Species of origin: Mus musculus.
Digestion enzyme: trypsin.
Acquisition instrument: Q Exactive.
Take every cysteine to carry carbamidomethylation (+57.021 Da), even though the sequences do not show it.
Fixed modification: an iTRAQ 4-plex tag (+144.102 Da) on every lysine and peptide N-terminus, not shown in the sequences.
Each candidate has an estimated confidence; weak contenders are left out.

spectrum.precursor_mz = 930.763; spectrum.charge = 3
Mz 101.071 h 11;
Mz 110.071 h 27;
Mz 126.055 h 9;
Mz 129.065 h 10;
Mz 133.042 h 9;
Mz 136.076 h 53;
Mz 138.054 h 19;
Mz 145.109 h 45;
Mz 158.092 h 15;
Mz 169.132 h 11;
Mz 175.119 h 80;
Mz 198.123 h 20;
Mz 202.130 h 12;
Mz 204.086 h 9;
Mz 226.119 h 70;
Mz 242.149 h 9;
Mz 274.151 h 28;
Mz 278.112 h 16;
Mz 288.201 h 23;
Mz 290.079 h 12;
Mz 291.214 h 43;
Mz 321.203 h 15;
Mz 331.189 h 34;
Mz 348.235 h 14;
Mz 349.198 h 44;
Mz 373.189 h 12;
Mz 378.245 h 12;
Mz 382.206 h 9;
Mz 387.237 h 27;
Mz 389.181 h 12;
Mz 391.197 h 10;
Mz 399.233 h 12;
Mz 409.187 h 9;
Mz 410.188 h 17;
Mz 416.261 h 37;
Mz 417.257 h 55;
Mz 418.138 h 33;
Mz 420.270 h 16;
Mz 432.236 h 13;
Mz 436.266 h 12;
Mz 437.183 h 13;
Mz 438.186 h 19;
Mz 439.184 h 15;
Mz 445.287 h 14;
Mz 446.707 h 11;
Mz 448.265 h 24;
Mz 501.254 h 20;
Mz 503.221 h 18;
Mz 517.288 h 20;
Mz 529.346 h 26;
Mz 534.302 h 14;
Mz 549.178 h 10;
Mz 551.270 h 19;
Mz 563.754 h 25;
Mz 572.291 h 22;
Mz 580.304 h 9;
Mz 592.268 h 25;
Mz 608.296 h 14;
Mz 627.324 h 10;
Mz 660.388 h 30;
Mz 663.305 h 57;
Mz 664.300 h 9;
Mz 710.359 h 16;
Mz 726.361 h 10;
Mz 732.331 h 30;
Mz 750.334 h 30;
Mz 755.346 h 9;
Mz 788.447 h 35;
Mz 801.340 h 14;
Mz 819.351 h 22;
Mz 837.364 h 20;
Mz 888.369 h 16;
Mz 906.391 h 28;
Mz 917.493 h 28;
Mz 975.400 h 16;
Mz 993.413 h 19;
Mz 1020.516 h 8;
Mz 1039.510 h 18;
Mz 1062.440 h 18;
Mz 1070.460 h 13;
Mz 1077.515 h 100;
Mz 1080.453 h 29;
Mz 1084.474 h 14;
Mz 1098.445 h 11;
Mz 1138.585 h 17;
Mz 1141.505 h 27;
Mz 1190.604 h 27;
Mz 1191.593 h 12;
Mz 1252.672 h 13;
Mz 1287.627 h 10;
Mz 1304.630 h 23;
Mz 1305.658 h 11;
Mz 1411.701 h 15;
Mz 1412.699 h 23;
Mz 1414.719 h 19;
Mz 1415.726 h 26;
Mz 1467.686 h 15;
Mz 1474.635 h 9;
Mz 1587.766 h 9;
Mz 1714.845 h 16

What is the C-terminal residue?
That is arginine (R).

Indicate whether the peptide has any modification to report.
None.

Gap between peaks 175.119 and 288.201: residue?
They sit 113.082 apart, and that matches leucine or isoleucine (L/I) (residue mass 113.084).

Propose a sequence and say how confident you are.
1) WTCASSSSSPQYNICEQMIQIR (prob. 0.99)

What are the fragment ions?
101.071 is immonium Q, 133.042 is immonium C(cam), 136.076 is immonium Y, 145.109 is cleaved tag, 158.092 is y(1)-NH3, 175.119 is y(1), 288.201 is y(2), 331.189 is b(1), 373.189 is internal QMI, 389.181 is internal PQY, 391.197 is internal YNI, 399.233 is y(3)-NH3, 416.261 is y(3), 418.138 is internal CEQ, 432.236 is b(2), 503.221 is internal PQYN, 529.346 is y(4), 549.178 is internal CEQM, 592.268 is b(3), 660.388 is y(5), 663.305 is b(4), 732.331 is b(5)-H2O, 750.334 is b(5), 788.447 is y(6), 819.351 is b(6)-H2O, 837.364 is b(6), 906.391 is b(7)-H2O, 917.493 is y(7), 993.413 is b(8)-H2O, 1077.515 is y(8), 1080.453 is b(9)-H2O, 1190.604 is y(9), 1287.627 is y(10)-NH3, 1304.630 is y(10), 1467.686 is y(11)

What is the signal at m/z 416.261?
That's y(3) at m/z 416.261, in other words the last 3 residues (QIR), charge 1+.